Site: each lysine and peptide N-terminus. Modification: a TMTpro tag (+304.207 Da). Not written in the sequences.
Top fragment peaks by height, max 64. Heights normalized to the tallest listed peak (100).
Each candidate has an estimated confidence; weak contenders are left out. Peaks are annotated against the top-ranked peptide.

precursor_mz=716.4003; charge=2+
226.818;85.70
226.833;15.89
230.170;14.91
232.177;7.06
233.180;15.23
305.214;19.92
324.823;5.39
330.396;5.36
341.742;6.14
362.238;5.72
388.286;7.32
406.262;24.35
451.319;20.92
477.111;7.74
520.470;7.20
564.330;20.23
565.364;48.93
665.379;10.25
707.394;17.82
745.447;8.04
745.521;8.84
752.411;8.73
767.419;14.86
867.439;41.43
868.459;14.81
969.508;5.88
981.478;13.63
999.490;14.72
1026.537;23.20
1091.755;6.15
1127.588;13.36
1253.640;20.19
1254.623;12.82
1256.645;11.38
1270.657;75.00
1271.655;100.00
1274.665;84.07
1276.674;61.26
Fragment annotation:
| m/z | ion |
|---|---|
| 565.36 | y2 |
| 867.44 | b6 |
| 406.26 | b1 |
| 1026.54 | y7 |
| 451.32 | y1 |
| 564.33 | b3 |
| 305.21 | intact tag |
| 707.39 | p-H2O(2+) |
| 767.42 | y4 |
| 868.46 | y5 |
| 981.48 | b7 |
| 665.38 | b4 |
| 752.41 | b5 |
| 969.51 | y6 |
Candidate sequences:
  TGTTSDNK: 0.99
Mods: only the fixed ones
Precursor error: -0.1 ppm
Bond coverage: 7 of 7

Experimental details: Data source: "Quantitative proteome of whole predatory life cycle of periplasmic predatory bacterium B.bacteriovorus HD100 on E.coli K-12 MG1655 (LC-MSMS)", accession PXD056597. Species: Bdellovibrio bacteriovorus HD100. Cell pellets boiled in SDS/DTT, SP3 cleanup, trypsin digestion, TMTpro 18-plex labelling with pooled reference, high-pH reversed-phase prefractionation into 9 pools, nano-LC C18 DDA on Orbitrap with HCD. Sample details: strain: HD100 and K-12 MG1655; material: cell pellet; genotype: wild type; medium: Ca/HEPES buffer. Cleavage enzyme: trypsin. The data come from Orbitrap Fusion Lumos.